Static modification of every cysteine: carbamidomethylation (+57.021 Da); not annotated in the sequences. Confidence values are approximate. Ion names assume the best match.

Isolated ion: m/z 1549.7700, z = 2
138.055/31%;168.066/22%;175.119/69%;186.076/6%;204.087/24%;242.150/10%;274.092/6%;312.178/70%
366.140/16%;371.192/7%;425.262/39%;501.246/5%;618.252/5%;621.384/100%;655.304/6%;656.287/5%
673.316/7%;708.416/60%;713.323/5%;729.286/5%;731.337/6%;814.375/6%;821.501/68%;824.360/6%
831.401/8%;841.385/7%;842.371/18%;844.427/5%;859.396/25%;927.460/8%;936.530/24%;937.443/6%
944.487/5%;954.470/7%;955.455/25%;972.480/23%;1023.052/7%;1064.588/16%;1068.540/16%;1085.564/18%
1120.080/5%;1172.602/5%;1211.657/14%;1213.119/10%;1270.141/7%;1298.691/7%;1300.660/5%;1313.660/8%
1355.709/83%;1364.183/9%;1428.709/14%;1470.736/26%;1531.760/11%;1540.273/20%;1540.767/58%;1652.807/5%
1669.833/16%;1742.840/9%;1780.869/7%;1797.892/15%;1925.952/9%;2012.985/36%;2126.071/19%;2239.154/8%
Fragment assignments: y1 +R at 175.12, y2 +H at 312.18, y3 +I at 425.26, y5 +PV at 621.38, y6 +S at 708.42, y7 +L at 821.50, y8 +D at 936.53, y9 +Q at 1064.59, y10 +F at 1211.66, y11 +S at 1298.69, y12 +G at 1355.71, y13 +D at 1470.74, y15 +QA at 1669.83, y16 +Q at 1797.89, y17 +Q at 1925.95, y18 +S at 2012.99, y19 +L at 2126.07, y20 +L at 2239.15, y20(2+) at 1120.08, y21(2+) +W at 1213.12, y22(2+) +N at 1270.14, y23(2+) +S at 1313.66, y24(2+) +T at 1364.18, b2 +LQ at 242.15, b3 +E at 371.19, b6 +TSN at 673.32, b7 +W at 859.40, b8 +L at 972.48, b9 +L at 1085.56, b10 +S at 1172.60, b11 +Q at 1300.66, b12 +Q at 1428.71, b15 +QAD at 1742.84, y15-NH3 at 1652.81, y16-NH3 at 1780.87, b6-H2O at 655.30, b6-NH3 at 656.29, b7-H2O at 841.39, b7-NH3 at 842.37, b8-H2O at 954.47, b8-NH3 at 955.46, b9-NH3 at 1068.54, a7 at 831.40, a8 at 944.49, p-H2O(2+) at 1540.27, p-NH3(2+) at 1540.77, internal-SNWL at 501.25
Sequences that fit:
#1 LQETSNWLLSQQQADGSFQDLSPVIHR isolated at M+1 [fairly confident]
Modifications: none | Formula: C135H209N39O45 | Calculated mass: 3096.5265 Da | Matched intensity: 86% | Protein: Complement C4-B (C4B, P0C0L5) | Position in protein: 1100-1126 | Observed mass: 3097.525 Da (M+1 peak) | Order not fixed by the main ion series: L1-Q2, Q13-A14, P23-V24

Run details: Sampled organism(s): Homo sapiens. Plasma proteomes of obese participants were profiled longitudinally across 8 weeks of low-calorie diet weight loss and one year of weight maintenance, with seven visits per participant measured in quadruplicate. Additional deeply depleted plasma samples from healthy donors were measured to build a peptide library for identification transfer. The sample: material: blood plasma; clinical group: obesity; extract: undepleted plasma digest. Digested with trypsin. Method used for fragmentation: HCD.